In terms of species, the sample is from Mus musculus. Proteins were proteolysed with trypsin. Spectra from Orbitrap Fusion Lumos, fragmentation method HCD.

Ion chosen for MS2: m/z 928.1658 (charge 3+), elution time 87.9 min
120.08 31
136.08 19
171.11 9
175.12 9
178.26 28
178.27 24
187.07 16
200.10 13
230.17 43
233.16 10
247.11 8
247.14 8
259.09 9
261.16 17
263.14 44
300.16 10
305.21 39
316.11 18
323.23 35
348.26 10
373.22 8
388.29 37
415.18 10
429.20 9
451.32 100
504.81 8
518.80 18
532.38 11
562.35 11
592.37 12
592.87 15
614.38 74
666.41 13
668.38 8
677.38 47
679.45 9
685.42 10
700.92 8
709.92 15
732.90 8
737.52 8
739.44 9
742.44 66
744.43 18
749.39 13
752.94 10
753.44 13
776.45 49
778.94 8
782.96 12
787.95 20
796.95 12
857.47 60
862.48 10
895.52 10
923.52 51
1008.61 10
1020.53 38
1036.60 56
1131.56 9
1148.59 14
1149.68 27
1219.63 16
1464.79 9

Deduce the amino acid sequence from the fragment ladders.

Taking the precursor at m/z 928.1658 with its charge of 3+, we get a neutral mass of 2781.476 Da.

From a start of water plus a proton (19.018), the y ions read from the C-terminal end:
y1 451.32: +432.30 = K(+304.21)
y2 614.38: +163.06 = Y
y3 685.42: +71.04 = A
y4 742.44: +57.02 = G
y5 857.47: +115.03 = D
y6 1020.53: +163.06 = Y
y7 1148.59: +128.06 = Q
y8 1219.63: +71.04 = A
Intact peptide (MH+) less the final y ion: 1562.85 = an open gap

Start at 1.007 (a proton) and follow the b series from the N-terminus:
b 677.38: +676.37 = an open gap
b 776.45: +99.07 = V
b 923.52: +147.07 = F
b 1036.60: +113.08 = L/I
b 1149.68: +113.08 = L/I
b 1464.79: +315.11 = a gap (could be E + W, in either order)

b 1464.79 plus y 1219.63 differs from the neutral mass plus two protons by 99.07 = V

What the steps support is [676.37]VFLL[315.11]VAQYDGAYK[+304.2071]; they leave the rest open. I and L are not distinguished.

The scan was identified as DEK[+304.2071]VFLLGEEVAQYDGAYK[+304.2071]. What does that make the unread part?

676.37: DEK[+304.2071], 676.372 by calculation
315.11: GEE, 315.107 by calculation
Total: 2781.472 Da calculated, 2781.476 Da from the precursor.

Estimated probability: 0.99
Fragment assignments: y1 451.32; y2 614.38; y4 742.44; y5 857.47; b6 1036.60; b5 923.52; b4 776.45; b3 677.38; tag ion 305.21; y6 1020.53; imm. F 120.08; b7 1149.68; imm. Y 136.08; internal GEE 316.11; b6²⁺ 518.80; internal FL 261.16; y8 1219.63; internal GE 187.07; y7 1148.59; internal AQ 200.10; internal EK[+304.2071] 562.35; internal K[+304.2071]V 532.38; y3 685.42; a6 1008.61; internal FL-CO 233.16; a5 895.52; internal GEEV 415.18; internal LGE 300.16; internal EE 259.09; internal K[+304.2071]VF 679.45; internal LGEE 429.20; internal LG 171.11; b10 1464.79; y7-NH3 1131.56; internal VF 247.14; b9²⁺ 668.38; b10²⁺ 732.90